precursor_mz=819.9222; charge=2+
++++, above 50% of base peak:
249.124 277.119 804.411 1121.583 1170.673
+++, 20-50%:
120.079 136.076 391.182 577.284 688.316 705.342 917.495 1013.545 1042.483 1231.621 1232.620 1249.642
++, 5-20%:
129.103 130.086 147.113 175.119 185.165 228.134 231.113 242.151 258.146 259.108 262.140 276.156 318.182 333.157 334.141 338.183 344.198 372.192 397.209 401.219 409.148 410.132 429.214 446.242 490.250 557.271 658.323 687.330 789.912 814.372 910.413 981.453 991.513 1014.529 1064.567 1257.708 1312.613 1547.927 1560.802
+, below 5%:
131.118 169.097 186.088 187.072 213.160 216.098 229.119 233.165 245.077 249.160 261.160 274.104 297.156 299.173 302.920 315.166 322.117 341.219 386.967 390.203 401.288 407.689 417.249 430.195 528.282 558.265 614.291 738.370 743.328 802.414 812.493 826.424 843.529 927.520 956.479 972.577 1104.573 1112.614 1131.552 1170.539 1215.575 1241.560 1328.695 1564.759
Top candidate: EFIQGFIVQSVDEK, probability 99%
Elemental formula: C75H115N17O24; Error: -0.1 ppm; Matched intensity: 61%; Cleavages seen: 12 of 13; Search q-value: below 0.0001; Protein: TIGR03545 family protein (FUT82_16175, A0A0B7GY81); Order not fixed by the main ion series: E1-F2
Assignments:
m/z 120.08: imm F
m/z 129.10: y1-H2O
m/z 130.09: y1-NH3
m/z 147.11: y1
m/z 185.17: internal-IV-CO
m/z 186.09: internal-QG
m/z 213.16: internal-IV
m/z 216.10: internal-QS
m/z 228.13: internal-VQ
m/z 233.17: internal-FI-CO
m/z 242.15: internal-IQ
m/z 245.08: internal-DE
m/z 249.12: a2
m/z 258.15: y2-H2O
m/z 259.11: b2-H2O
m/z 261.16: internal-FI
m/z 276.16: y2
m/z 277.12: b2
m/z 297.16: internal-VQS-H2O
m/z 299.17: internal-IQG
m/z 315.17: internal-VQS
m/z 318.18: internal-GFI
m/z 333.16: internal-QGF
m/z 341.22: internal-IVQ
m/z 372.19: b3-H2O
m/z 390.20: b3
m/z 391.18: y3
m/z 417.25: internal-GFIV
m/z 430.20: internal-QSVD
m/z 446.24: internal-FIQG
m/z 490.25: y4
m/z 557.27: b5-H2O
m/z 577.28: y5
m/z 687.33: y6-H2O
m/z 688.32: y6-NH3
m/z 705.34: y6
m/z 804.41: y7
m/z 917.50: y8
m/z 1064.57: y9
m/z 1121.58: y10
m/z 1232.62: y11-NH3
m/z 1249.64: y11
Looks chimeric with: DDRVQEALDAGAAYAGADEYIDK, 3+, precursor 819.38. Ions: y2 262.14, b5 614.29, b6 743.33, b7 814.37, y8 910.41, y9 981.45, b9 1042.48, b11 1170.54, b13 1312.61

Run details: Recorded for this sample: organism: Treponema phagedenis; material: cell pellet. Cleaved with trypsin. The data come from Q Exactive.